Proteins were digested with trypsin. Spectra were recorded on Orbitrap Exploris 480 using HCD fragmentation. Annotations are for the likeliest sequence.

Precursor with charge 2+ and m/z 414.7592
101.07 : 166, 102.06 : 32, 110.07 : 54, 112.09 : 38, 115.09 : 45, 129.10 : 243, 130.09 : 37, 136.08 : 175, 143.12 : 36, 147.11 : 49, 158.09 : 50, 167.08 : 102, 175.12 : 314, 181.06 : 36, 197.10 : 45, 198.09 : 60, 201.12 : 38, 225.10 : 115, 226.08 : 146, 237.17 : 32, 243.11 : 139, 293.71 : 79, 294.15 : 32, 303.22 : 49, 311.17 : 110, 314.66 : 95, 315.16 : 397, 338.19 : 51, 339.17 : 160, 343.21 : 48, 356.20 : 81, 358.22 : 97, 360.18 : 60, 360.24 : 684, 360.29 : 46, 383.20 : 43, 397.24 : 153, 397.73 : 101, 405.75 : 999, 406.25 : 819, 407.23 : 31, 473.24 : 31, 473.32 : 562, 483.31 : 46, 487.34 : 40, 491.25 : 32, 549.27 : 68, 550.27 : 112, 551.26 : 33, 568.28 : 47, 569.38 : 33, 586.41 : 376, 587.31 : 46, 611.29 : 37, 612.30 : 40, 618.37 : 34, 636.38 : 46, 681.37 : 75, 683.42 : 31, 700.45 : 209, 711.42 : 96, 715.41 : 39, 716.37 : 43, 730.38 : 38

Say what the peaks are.
175.12 -> y1 | 303.22 -> y2 | 360.24 -> y3 | 473.32 -> y4 | 237.17 -> y4^2 | 586.41 -> y5 | 293.71 -> y5^2 | 700.45 -> y6 | 243.11 -> b2 | 356.20 -> b3 | 158.09 -> y1-17 | 343.21 -> y3-17 | 569.38 -> y5-17 | 683.42 -> y6-17 | 225.10 -> b2-18 | 226.08 -> b2-17 | 338.19 -> b3-18 | 339.17 -> b3-17 | 636.38 -> b6-18 | 101.07 -> a1 | 405.75 -> parent-18^2 | 406.25 -> parent-17^2 | 112.09 -> Imm-R-17

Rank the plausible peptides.
1) QNLLGKR (98%)

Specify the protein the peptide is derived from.
DNA-directed RNA polymerase subunit beta' (rpoC, A0A1M4YXU4, Desulfofundulus australicus), residues 329 to 335; the same sequence is also encoded elsewhere (other genes: 3).

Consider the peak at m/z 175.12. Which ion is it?
The peak at m/z 175.12 is the ion y1, which here means the last residue (R), charge 1+.